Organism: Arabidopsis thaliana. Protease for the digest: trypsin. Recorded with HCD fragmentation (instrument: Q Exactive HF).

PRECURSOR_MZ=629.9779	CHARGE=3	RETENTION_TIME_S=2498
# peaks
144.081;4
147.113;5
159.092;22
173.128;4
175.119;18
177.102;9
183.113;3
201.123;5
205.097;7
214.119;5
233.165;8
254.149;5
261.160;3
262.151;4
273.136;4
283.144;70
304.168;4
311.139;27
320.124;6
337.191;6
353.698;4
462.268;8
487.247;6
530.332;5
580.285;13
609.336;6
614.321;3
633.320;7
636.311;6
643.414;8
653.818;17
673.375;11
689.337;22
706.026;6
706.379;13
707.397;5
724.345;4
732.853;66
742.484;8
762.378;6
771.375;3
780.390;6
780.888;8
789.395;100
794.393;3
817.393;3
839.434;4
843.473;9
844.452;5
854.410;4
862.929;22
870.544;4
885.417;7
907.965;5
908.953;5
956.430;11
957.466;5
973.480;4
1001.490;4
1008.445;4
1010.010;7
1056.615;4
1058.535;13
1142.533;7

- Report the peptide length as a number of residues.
  15 residues long.

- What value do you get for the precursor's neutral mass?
  That works out to 1886.912 Da: (m/z − 1.00728) × 3.

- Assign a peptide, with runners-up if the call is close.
  YFLSAFWANDENVRR (0.99)

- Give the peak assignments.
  [(789.40, "y13 2+"), (283.14, "a2"), (732.85, "y12 2+"), (311.14, "b2"), (862.93, "y14 2+"), (159.09, "W immonium"), (689.34, "y11 2+"), (175.12, "y1"), (653.82, "y10 2+"), (580.29, "y9 2+"), (673.38, "y5"), (780.89, "y13-NH3 2+"), (233.17, "int FL-CO"), (885.42, "y7-NH3"), (1142.53, "y9-NH3"), (780.39, "y13-H2O 2+"), (337.19, "y5 2+"), (487.25, "y8 2+"), (201.12, "int LS"), (214.12, "int NV"), (173.13, "int LS-CO"), (854.41, "y14-NH3 2+"), (973.48, "y8"), (724.35, "y12-NH3 2+"), (771.38, "y6-NH3"), (261.16, "int FL"), (183.11, "int LS-H2O")]